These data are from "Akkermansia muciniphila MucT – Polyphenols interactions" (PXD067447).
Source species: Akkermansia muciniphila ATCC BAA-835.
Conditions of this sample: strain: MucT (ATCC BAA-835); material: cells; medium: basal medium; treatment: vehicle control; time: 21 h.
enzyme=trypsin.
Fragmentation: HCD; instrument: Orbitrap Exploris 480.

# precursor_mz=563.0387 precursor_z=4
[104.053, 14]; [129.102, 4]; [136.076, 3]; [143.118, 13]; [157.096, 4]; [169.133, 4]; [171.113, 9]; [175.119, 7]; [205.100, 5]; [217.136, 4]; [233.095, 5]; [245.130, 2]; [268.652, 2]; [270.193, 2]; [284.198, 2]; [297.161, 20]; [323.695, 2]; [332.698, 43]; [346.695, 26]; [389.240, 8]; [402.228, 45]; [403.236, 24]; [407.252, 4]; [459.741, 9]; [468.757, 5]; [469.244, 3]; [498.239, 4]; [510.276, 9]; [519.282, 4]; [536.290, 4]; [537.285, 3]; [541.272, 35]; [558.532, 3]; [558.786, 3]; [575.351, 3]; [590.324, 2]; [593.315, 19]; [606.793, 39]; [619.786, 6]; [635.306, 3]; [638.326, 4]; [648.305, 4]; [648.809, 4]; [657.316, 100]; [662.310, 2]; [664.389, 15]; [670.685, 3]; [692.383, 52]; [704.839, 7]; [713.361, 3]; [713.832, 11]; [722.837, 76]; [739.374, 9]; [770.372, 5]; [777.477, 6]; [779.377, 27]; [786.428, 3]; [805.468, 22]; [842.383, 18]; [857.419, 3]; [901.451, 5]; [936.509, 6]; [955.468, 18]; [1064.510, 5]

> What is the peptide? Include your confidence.
IRHEGVLMTMYDGRTNLSR
Chance of being right: 99%

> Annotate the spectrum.
y1 175.119, y5 590.324, y7^2 402.228, y8^2 459.741, y9^2 541.272, y10^2 606.793, y11^2 657.316, y12^2 722.837, y13^2 779.377, y15^2 857.419, b2 270.193, b3 407.252, b4 536.290, b4^2 268.652, b5 593.315, b5^2 297.161, b6 692.383, b6^2 346.695, b7 805.468, b7^2 403.236, b8 936.509, b8^2 468.757, b9^2 519.282, y7-NH3 786.428, y8-NH3 901.451, y9-NH3 1064.510, y11-H2O^2 648.305, y11-NH3^2 648.809, y12-H2O^2 713.832, y13-H2O^2 770.372, b3-H2O 389.240, b9-H2O^2 510.276, a6 664.389, a7 777.477, p-H2O^4 558.532, p-NH3^4 558.786, internal GV-CO 129.102, internal GV 157.096, internal MT-CO 205.100, internal LM-CO 217.136, internal MT 233.095, internal LM 245.130, Imm-M 104.053, Imm-Y 136.076